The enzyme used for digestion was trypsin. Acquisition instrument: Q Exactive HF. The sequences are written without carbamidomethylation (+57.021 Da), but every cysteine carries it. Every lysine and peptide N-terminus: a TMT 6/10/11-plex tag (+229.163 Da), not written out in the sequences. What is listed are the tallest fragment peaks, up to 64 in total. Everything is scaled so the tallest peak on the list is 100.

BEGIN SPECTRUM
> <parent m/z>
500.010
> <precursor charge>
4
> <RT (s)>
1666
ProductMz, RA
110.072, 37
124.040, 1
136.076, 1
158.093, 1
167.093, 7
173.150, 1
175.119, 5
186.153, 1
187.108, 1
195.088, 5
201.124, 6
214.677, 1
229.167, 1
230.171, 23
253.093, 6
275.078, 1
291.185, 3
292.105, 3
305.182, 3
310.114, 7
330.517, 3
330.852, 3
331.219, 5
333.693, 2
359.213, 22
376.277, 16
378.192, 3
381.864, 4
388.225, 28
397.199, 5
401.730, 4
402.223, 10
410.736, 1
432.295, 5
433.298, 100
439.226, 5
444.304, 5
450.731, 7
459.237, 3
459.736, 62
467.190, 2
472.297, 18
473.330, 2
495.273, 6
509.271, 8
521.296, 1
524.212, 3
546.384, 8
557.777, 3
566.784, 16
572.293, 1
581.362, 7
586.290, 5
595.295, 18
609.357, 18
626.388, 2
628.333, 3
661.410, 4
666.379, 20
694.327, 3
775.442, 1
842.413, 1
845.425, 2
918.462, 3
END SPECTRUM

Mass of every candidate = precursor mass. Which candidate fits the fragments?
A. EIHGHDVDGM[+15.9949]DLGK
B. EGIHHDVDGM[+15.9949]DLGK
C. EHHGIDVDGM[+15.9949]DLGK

A = EIHGHDVDGM[+15.9949]DLGK. Per candidate, the matched b and y ions number 18 for A, 15 for B and 13 for C.

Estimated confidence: 0.99
What each peak is: 110.072 (immonium H), 167.093 (HG-28 internal), 195.088 (HG internal), 230.171 (intact tag), 253.093 (HD internal), 305.182 (b3^2+), 310.114 (GHD internal), 331.219 (a1), 333.693 (b4^2+), 359.213 (b1), 376.277 (y1), 378.192 (b8^3+), 397.199 (b9^3+), 402.223 (b5^2+), 433.298 (y2), 444.304 (a2), 450.731 (b6-18^2+), 459.736 (b6^2+), 467.190 (HDVD internal), 472.297 (b2), 509.271 (b7^2+), 546.384 (y3), 557.777 (b8-18^2+), 566.784 (b8^2+), 581.362 (a3), 586.290 (b9-18^2+), 595.295 (b9^2+), 609.357 (b3), 661.410 (y4), 666.379 (b4), 918.462 (b6)